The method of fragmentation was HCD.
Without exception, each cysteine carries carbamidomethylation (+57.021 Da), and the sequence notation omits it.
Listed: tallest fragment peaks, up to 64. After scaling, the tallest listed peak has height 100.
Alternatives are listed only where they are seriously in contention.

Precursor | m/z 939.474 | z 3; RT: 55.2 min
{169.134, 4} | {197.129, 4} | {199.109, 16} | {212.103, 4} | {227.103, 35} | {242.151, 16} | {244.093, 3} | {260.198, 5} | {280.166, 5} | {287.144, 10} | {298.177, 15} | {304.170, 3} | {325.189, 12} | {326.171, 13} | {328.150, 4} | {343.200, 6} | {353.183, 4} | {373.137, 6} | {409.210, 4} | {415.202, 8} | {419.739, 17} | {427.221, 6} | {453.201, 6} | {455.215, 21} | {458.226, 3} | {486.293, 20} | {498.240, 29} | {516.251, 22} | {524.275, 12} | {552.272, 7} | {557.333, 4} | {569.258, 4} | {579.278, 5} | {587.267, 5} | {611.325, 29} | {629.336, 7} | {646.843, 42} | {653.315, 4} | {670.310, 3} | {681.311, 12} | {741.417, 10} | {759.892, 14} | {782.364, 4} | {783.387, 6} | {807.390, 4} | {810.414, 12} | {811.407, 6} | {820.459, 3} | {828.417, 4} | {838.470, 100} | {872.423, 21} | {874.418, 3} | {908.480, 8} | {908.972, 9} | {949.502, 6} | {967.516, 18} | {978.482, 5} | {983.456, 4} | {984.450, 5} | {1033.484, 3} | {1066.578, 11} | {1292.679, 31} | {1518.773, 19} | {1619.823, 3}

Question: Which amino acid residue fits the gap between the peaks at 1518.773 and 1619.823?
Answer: A gap of 101.050 fits threonine (T), residue mass 101.048.

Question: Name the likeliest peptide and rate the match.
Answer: [+42.0106]-MLQTLNEEPVTPEPEVEPPSAPELK 99%

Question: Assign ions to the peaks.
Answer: 169.134 PV-CO internal; 197.129 PV internal; 199.109 TP internal; 227.103 EP internal; 242.151 LQ internal; 244.093 NE internal; 260.198 y2; 280.166 PVT-H2O internal; 287.144 b2; 298.177 PVT internal; 325.189 LQT-H2O internal; 326.171 EPV internal; 328.150 TPE internal; 343.200 LQT internal; 353.183 PPSA internal; 373.137 NEE internal; 415.202 b3; 419.739 y8++; 427.221 EPVT internal; 453.201 PEPE internal; 455.215 EEPV internal; 458.226 TLNE internal; 486.293 y4; 498.240 b4-H2O; 516.251 b4; 524.275 PVTPE internal; 552.272 PEPEV internal; 557.333 y5; 579.278 PPSAPE internal; 611.325 b5-H2O; 629.336 b5; 646.843 y12++; 681.311 PEPEVE internal; 741.417 y7; 759.892 y14++; 810.414 y15++; 820.459 y8-H2O; 838.470 y8; 872.423 b7; 908.480 y17++; 949.502 y9-H2O; 967.516 y9; 983.456 b8-H2O; 1066.578 y10; 1292.679 y12; 1518.773 y14; 1619.823 y15

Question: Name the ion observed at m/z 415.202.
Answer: The peak at m/z 415.202 comes from b3, that is, the first 3 residues (MLQ), charge 1+.

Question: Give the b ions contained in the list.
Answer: b2, b3, b4, b5 and b7.